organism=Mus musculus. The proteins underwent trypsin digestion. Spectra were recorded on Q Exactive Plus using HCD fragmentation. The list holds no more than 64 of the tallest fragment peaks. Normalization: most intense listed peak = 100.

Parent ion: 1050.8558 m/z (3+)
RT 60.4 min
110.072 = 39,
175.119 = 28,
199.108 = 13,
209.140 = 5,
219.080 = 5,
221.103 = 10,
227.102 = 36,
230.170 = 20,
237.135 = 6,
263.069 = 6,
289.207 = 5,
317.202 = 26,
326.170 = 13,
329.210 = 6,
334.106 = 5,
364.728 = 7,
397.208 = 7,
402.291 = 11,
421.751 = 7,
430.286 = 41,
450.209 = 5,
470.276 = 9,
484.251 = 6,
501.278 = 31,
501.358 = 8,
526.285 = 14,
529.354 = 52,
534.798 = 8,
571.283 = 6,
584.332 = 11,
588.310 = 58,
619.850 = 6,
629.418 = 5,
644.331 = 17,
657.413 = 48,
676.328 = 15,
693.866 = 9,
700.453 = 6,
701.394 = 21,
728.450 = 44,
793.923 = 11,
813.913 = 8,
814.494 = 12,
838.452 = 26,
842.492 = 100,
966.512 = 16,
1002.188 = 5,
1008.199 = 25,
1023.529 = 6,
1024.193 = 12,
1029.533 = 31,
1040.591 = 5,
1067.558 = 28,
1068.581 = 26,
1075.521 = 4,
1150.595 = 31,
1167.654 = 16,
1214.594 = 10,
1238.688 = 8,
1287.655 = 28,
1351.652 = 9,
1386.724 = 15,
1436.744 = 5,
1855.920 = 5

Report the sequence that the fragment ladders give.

The 3+ precursor ion, m/z 1050.8558, has neutral mass 3149.546 Da.

For the y series, read from the C-terminus and start from water plus a proton (19.018):
y1 175.119: +156.101 = R
y? 501.278: +326.159 = a stretch that the mass alone does not identify
y? 588.310: +87.032 = S
y? 701.394: +113.084 = L/I
y? 838.452: +137.058 = H
y? 966.512: +128.060 = Q
y? 1067.558: +101.046 = T
y? 1214.594: +147.036 = M(+15.99)
y? 1351.652: +137.058 = H
From: last y ion; to: whole peptide (MH+); difference: 1798.90 = a stretch that the mass alone does not identify

Reading from the N-terminal end, the b series starts at a proton (1.007):
b1 317.202: +316.195 = S with the terminal +229.16
b2 430.286: +113.084 = L/I
b3 529.354: +99.068 = V
b4 657.413: +128.059 = Q
b5 728.450: +71.037 = A
b6 842.492: +114.042 = N
b8 1068.581: +226.089 = a mass that would fit E + P
b9 1167.654: +99.073 = V
b10 1238.688: +71.034 = A

b 1238.688 plus y 1351.652 differs from the neutral mass plus two protons by 561.22 = a stretch that the mass alone does not identify

These steps get as far as (tmt)-SLVQAN[226.089]VA[561.22]HM(ox)TQHLS[326.159]R, leaving the gaps open. L stands for leucine or isoleucine, which have the same mass.

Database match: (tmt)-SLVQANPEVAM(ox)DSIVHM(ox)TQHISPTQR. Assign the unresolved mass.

Gap 226.089 -> PE (226.095)
Gap 561.22 -> M(ox)DSIV (561.247)
Gap 326.159 -> PTQ (326.159)
Its calculated mass is 3149.580 Da, and the precursor gives 3149.546.

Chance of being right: 90%
Peak labels:
175.12  y(1)
501.28  y(4)
588.31  y(5)
701.39  y(6)
838.45  y(7)
966.51  y(8)
1067.56  y(9)
1214.59  y(10)
1351.65  y(11)
676.33  y(11) 2+
317.20  b(1)
430.29  b(2)
529.35  b(3)
657.41  b(4)
728.45  b(5)
842.49  b(6)
1068.58  b(8)
1167.65  b(9)
1238.69  b(10)
484.25  y(4)-NH3
571.28  y(5)-NH3
1150.60  y(10)-CH4SO
1287.66  y(11)-CH4SO
644.33  y(11)-CH4SO 2+
1386.72  y(12)-CH4SO
289.21  a(1)
402.29  a(2)
501.36  a(3)
629.42  a(4)
700.45  a(5)
814.49  a(6)
1040.59  a(8)
1029.53  precursor-CH4SO 3+
199.11  internal PT
209.14  internal VH-CO
219.08  internal AM(ox)
227.10  internal PE
237.14  internal VH
263.07  internal M(ox)D
326.17  internal PEV
334.11  internal AM(ox)D
397.21  internal PEVA
110.07  imm H
230.17  whole tag